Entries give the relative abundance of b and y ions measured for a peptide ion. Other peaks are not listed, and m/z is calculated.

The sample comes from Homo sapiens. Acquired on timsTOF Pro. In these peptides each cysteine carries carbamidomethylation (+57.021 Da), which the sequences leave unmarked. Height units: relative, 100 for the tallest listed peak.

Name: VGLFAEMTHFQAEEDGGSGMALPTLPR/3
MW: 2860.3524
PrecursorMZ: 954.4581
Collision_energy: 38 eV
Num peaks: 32
272.172 45 y2
417.250 20 b4
578.811 62 y12^2
583.356 100 y5
631.305 45 b11^2
636.324 81 y13^2
666.824 52 b12^2
696.440 59 y6
700.846 96 y14^2
731.345 57 b13^2
748.370 64 b7
765.367 84 y15^2
767.477 68 y7
853.380 63 b15^2
864.915 98 y17^2
881.891 66 b16^2
898.518 40 y8
910.401 67 b17^2
953.917 75 b18^2
955.539 62 y9
982.428 69 b19^2
986.476 57 b9
1042.571 56 y10
1047.948 85 b20^2
1083.467 75 b21^2
1133.545 32 b10
1140.009 78 b22^2
1156.614 33 y12
1188.535 61 b23^2
1223.062 97 y23^2
1261.603 21 b11
1296.597 72 y24^2

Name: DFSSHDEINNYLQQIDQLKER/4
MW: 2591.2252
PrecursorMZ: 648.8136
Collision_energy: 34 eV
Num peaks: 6
689.253 100 b6
788.426 38 y6
818.295 33 b7
901.510 93 y7
1029.569 15 y8
1159.465 86 b10

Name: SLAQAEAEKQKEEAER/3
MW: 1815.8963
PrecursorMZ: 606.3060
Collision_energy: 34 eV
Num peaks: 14
375.199 38 y3
504.241 49 y4
573.791 79 y9^2
600.299 71 b6
609.310 66 y10^2
633.284 29 y5
673.831 82 y11^2
709.350 43 y12^2
761.379 46 y6
773.379 83 y13^2
808.897 100 y14^2
889.437 78 y7
1146.575 70 y9
1417.692 53 y12

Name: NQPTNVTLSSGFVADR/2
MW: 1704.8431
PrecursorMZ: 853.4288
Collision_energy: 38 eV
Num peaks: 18
243.109 44 b2
290.146 44 y2
340.162 50 b3
361.183 100 y3
460.251 39 y4
555.252 51 b5
607.320 40 y5
654.321 28 b6
751.373 51 y7
755.368 23 b7
838.405 76 y8
868.452 27 b8
951.489 43 y9
1052.537 86 y10
1246.606 52 b12
1265.648 71 y12
1366.696 37 y13
1463.749 8 y14

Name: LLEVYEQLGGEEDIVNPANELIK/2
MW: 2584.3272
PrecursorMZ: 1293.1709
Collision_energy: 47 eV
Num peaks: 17
373.281 86 y3
455.286 57 b4
502.324 75 y4
616.366 56 y5
687.404 72 y6
747.392 59 b6
784.456 93 y7
875.451 75 b7
898.499 88 y8
988.535 55 b8
997.568 96 y9
1045.556 57 b9
1102.578 44 b10
1225.679 80 y11
1231.620 22 b11
1354.721 100 y12
1597.807 52 y15

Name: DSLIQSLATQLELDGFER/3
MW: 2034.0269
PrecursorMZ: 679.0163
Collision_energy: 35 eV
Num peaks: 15
304.162 23 y2
316.150 36 b3
429.234 31 b4
451.230 15 y3
508.251 27 y4
557.293 31 b5
623.278 24 y5
736.362 100 y6
757.409 25 b7
828.446 39 b8
865.405 23 y7
929.494 14 b9
978.489 22 y8
1106.548 7 y9
1207.595 19 y10

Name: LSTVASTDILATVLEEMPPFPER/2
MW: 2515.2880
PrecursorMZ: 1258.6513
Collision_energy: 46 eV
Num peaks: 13
401.214 38 y3
742.388 100 y6
775.383 40 b8
873.429 33 y7
888.467 31 b9
1001.551 51 b10
1002.471 58 y8
1072.589 31 b11
1131.514 45 y9
1244.598 7 y10
1343.666 14 y11
1444.714 28 y12
1515.751 6 y13

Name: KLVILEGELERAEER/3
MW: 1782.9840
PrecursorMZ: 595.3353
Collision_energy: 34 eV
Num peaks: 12
304.162 61 y2
341.255 49 b3
454.339 6 b4
544.770 45 y9^2
567.423 19 b5
609.291 83 y10^2
660.342 62 y5
665.833 59 y11^2
722.376 100 y12^2
771.910 65 y13^2
828.452 54 y14^2
1088.533 29 y9

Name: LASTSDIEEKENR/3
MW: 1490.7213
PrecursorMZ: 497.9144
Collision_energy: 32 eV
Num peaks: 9
418.204 100 y3
516.751 60 y8^2
546.299 60 y4
659.312 68 b12^2
675.342 64 y5
804.385 56 y6
917.469 9 y7
1032.496 30 y8
1119.528 43 y9